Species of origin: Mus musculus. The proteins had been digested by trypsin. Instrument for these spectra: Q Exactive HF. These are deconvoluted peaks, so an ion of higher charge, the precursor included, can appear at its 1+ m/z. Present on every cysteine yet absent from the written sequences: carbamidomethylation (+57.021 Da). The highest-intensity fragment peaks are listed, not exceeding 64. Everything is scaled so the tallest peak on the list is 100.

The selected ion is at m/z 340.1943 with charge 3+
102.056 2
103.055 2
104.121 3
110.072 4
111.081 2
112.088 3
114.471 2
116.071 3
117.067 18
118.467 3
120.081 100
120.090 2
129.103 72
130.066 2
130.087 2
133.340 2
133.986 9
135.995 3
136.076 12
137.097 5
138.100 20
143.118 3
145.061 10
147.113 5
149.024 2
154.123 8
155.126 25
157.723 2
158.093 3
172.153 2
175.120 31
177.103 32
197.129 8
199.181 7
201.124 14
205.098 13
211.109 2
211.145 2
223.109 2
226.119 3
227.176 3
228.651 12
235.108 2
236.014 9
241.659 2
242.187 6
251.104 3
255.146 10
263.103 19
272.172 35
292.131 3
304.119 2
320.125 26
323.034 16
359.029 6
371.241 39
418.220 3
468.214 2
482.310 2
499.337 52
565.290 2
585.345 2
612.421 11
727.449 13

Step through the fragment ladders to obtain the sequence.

The precursor sits at m/z 340.1943 with charge 3+, so the neutral mass is 1017.561 Da.

With water plus a proton (19.018) as the starting point, the y ladder from the C-terminus reads:
y1 175.120: +156.102 = R
y2 272.172: +97.052 = P
y3 371.241: +99.069 = V
y4 499.337: +128.096 = K
y5 612.421: +113.084 = L/I
y6 727.449: +115.028 = D
From the last y ion to the whole peptide (MH+): 291.12 = a gap, perhaps Q + Y

Reading from the N-terminal end, the b series starts at a proton (1.007):
b2 145.061: +144.054 = a gap, perhaps G + S
b3 292.131: +147.070 = F

Sequence with mass gaps: [gap 144.054]FDLKVPR. L = Leu or Ile.

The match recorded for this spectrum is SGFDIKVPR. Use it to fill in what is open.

- SG: calculated 144.053, observed 144.054
Peptide mass: 1017.561 Da (calculated).

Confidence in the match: 99%
Assignments: {"y1": 175.120, "y2": 272.172, "y3": 371.241, "y4": 499.337, "y5": 612.421, "y6": 727.449, "b2": 145.061, "b3": 292.131, "y1-NH3": 158.093, "y2-NH3": 255.146, "y4-NH3": 482.310, "y4-NH3++": 241.659, "a2": 117.067, "internal GF-CO": 177.103, "internal VP": 197.129, "internal GF": 205.098, "internal FD-CO": 235.108, "internal IK": 242.187, "internal FD": 263.103, "internal GFD": 320.125, "imm. R-NH3": 112.088, "imm. F": 120.081}